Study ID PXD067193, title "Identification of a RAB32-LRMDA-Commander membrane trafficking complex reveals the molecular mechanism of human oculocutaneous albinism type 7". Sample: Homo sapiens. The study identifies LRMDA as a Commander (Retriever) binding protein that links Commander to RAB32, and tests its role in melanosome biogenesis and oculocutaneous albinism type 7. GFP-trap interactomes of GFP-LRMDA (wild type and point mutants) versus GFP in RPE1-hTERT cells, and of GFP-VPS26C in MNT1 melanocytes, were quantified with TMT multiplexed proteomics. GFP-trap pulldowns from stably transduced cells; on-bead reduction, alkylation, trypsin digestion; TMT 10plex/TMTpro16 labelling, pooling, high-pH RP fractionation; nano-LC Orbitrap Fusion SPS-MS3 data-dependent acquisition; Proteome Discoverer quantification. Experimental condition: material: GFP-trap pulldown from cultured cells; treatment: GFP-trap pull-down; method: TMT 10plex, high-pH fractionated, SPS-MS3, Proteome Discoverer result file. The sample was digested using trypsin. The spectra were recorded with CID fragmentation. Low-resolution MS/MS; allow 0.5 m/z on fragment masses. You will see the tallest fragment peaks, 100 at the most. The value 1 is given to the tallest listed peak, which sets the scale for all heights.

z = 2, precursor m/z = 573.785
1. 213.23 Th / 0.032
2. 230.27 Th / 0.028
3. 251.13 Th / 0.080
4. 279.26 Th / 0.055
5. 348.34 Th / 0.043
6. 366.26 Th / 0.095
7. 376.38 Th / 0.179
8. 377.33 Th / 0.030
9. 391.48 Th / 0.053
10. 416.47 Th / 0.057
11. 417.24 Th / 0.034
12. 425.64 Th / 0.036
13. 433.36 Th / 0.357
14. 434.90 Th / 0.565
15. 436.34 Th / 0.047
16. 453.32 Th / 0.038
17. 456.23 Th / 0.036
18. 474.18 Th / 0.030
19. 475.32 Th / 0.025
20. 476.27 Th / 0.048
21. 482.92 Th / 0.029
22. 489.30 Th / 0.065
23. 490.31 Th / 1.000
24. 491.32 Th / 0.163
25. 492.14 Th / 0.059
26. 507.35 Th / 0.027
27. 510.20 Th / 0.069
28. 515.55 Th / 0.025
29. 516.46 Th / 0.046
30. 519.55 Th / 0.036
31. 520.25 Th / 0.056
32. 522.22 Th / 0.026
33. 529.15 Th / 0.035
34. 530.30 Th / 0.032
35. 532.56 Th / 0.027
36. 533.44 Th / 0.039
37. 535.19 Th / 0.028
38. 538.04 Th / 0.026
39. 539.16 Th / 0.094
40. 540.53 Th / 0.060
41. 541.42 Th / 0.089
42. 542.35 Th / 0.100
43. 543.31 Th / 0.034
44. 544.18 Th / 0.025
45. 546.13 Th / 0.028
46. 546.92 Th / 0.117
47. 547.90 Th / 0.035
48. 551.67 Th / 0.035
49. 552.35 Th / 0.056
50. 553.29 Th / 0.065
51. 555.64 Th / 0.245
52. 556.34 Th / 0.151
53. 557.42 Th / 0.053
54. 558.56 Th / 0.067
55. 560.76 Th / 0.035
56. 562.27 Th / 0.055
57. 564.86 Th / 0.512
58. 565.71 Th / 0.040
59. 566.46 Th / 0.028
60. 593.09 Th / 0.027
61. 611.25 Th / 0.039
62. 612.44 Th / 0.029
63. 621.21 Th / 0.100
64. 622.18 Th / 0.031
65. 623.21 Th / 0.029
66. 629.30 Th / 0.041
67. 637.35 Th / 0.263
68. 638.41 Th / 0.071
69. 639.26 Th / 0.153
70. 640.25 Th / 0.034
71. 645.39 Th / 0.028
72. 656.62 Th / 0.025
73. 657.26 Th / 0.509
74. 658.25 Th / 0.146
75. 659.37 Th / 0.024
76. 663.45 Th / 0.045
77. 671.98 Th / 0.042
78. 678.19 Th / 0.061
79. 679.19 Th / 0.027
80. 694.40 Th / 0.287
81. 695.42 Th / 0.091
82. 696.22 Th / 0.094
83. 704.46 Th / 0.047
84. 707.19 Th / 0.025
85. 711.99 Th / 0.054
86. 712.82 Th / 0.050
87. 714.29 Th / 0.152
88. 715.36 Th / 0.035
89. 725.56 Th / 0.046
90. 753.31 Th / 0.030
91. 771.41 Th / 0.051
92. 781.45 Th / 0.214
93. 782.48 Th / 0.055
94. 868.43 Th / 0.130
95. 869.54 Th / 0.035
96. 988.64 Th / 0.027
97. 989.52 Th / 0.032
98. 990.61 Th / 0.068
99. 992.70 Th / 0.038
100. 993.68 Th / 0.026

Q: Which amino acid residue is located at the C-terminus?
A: Lysine, written K.

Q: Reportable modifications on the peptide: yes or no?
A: Yep: a TMT 6/10/11-plex tag on K9.

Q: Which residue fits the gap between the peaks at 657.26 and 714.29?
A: Observed difference: 57.03. Matching residue: glycine (G). Residue mass: 57.02.

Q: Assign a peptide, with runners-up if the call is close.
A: DYSSGFGGK(tmt) (almost certain, 99%)

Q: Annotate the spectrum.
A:
376.38: y1+
433.36: y2+
490.31: y3+
637.35: y4+
694.40: y5+
781.45: y6+
868.43: y7+
434.90: y7++
366.26: b3+
510.20: b5+
657.26: b6+
714.29: b7+
639.26: b6-H2O+
696.22: b7-H2O+
753.31: b8-H2O+
251.13: a2+
564.86: parent-H2O++
377.33: y1+ 13C
491.32: y3+ 13C
638.41: y4+ 13C
640.25: b6-H2O+ 13C
658.25: b6+ 13C
695.42: y5+ 13C
715.36: b7+ 13C
782.48: y6+ 13C
869.54: y7+ 13C

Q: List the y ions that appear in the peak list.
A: y1, y2, y3, y4, y5, y6 and y7.

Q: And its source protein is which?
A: Src substrate cortactin (CTTN, Q14247), residues 153 to 161.

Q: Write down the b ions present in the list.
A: b3, b5, b6 and b7.